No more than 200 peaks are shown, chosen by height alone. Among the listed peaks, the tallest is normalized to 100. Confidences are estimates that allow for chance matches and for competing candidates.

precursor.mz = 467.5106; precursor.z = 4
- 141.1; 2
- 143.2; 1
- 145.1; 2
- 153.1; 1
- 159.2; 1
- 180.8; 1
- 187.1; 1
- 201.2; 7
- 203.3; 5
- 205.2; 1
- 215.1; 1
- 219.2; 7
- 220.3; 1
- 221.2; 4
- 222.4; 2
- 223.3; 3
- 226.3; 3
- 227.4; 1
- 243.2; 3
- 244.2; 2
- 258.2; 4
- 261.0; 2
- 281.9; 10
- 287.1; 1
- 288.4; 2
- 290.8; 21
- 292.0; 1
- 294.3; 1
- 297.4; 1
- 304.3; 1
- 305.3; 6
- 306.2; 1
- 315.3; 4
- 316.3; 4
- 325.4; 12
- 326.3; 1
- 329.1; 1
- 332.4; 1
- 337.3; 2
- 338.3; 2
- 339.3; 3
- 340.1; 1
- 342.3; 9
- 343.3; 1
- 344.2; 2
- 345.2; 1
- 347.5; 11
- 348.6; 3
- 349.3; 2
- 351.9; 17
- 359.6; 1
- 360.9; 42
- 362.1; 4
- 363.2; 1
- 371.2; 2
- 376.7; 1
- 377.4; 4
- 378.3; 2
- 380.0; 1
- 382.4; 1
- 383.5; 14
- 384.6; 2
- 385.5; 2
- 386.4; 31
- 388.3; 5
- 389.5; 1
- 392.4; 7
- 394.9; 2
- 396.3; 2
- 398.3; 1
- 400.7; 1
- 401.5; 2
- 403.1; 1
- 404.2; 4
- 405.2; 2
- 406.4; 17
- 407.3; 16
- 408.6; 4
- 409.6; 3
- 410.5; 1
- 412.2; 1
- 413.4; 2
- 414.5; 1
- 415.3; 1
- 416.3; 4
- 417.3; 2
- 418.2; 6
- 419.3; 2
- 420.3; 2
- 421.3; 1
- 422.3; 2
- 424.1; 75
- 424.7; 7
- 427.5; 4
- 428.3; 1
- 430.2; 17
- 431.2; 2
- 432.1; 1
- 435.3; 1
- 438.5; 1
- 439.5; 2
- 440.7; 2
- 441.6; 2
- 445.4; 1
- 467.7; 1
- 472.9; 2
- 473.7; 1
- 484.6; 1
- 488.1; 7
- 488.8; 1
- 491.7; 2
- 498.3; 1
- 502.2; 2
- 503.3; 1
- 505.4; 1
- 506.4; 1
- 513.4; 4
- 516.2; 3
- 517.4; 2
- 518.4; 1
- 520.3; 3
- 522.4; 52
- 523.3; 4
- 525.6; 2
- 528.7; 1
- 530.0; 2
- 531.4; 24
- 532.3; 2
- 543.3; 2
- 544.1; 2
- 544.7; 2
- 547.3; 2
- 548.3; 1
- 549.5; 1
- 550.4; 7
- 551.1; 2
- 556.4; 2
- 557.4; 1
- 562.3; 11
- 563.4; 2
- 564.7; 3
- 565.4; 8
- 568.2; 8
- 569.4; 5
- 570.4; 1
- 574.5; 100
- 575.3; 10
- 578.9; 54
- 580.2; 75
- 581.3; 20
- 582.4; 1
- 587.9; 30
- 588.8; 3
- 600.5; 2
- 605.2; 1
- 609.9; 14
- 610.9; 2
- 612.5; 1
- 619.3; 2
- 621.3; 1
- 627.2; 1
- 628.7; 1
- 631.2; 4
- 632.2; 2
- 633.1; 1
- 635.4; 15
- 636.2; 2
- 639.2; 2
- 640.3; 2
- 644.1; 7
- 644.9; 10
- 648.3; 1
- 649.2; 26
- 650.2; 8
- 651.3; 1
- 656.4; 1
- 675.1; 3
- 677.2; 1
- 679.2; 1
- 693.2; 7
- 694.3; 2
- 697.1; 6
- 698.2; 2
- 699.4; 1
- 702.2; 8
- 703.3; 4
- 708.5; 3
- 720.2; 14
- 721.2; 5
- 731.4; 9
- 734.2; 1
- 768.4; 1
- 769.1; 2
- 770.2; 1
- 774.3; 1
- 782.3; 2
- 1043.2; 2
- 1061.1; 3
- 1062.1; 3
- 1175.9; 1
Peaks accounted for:
  290.8 y2 2+
  347.5 y3 2+
  360.9 b5 2+
  406.4 b1
  520.3 b3
  522.4 b8-H2O 2+
  531.4 b8 2+
  562.3 y2-H2O
  563.4 y2-H2O iso1
  565.4 y7-H2O 2+
  574.5 y7 2+
  578.9 b9-H2O 2+
  580.2 y2
  581.3 y2 iso1
  587.9 b9 2+
  609.9 y8 2+
  631.2 b4-H2O
  632.2 b4-H2O iso1
  635.4 b10-H2O 2+
  649.2 b4
  650.2 b4 iso1
  693.2 y3
  694.3 y3 iso1
  720.2 b5
  721.2 b5 iso1
  731.4 y11 2+
Proposed peptide: (+304.21)-TGGEAPEDLLEK(+304.21) (prob. 99%)
Modifications: an iTRAQ 8-plex tag on the N-terminus and an iTRAQ 8-plex tag on K12
Elemental formula: C67[13C]14H135N19[15N]2O28
Calculated mass: 1866.0196 Da
Intensity explained: 49%
Backbone bonds with an ion: 7 of 11
Source protein: Thimet oligopeptidase (Thop1, P24155)
Observed mass: 1866.013 Da

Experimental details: The specimen is from Rattus rattus. Sample conditions: material: INS-1E insulinoma cells; strain: INS-1E. Enzyme used for proteolysis: trypsin. Precursors were fragmented using CID; instrument: LTQ Orbitrap Velos. Fragments were measured at unit resolution, so match them within 0.5 m/z.